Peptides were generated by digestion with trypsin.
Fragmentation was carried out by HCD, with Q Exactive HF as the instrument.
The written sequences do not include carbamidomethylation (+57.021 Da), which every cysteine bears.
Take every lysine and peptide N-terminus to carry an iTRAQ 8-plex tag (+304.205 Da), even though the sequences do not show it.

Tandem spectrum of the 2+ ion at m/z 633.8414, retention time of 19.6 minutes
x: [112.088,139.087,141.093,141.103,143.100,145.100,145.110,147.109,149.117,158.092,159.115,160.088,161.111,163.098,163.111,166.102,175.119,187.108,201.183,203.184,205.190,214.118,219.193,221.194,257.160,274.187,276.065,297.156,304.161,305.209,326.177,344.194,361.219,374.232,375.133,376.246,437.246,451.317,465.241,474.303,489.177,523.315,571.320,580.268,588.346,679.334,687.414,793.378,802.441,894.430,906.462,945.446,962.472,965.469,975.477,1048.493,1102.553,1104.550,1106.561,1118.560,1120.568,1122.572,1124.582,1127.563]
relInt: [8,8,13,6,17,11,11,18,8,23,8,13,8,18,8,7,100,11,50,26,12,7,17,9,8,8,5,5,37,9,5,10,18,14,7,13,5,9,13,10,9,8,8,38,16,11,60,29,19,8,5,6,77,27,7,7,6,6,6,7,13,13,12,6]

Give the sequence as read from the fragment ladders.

Precursor at m/z 633.8414 and 2+, hence neutral mass 1265.668 Da.

y ions read from the C-terminal end; the starting point is water plus a proton (19.018):
y1 175.119: +156.101 = R
y2 274.187: +99.068 = V
y3 361.219: +87.032 = S
y4 474.303: +113.084 = L/I
y5 588.346: +114.043 = N
y6 687.414: +99.068 = V
y7 802.441: +115.027 = D
Taking the last y ion from MH+ leaves 464.23 = C(+57.02) with the terminal +304.21

The b ladder begins at 1.007 (a proton) and is read from the N-terminus:
b1 465.241: +464.234 = C(+57.02) with the terminal +304.21
b2 580.268: +115.027 = D
b3 679.334: +99.066 = V
b4 793.378: +114.044 = N
b5 906.462: +113.084 = L/I
Mass difference, last b ion to MH+ minus H2O: 342.20 = an unresolved gap

This spectrum was matched to CDVNISVR, which has a computed mass of 1265.670 Da. The mass differences alone cannot distinguish L from I.

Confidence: 99%
Fragment annotation: R-NH3 immonium (112.088); y1-NH3+ (158.092); y1+ (175.119); y2-NH3+ (257.160); y2+ (274.187); y3-NH3+ (344.194); y3+ (361.219); a1+ (437.246); b1+ (465.241); y4+ (474.303); y5-NH3+ (571.320); b2+ (580.268); y5+ (588.346); b3+ (679.334); y6+ (687.414); b4+ (793.378); y7+ (802.441); b5+ (906.462)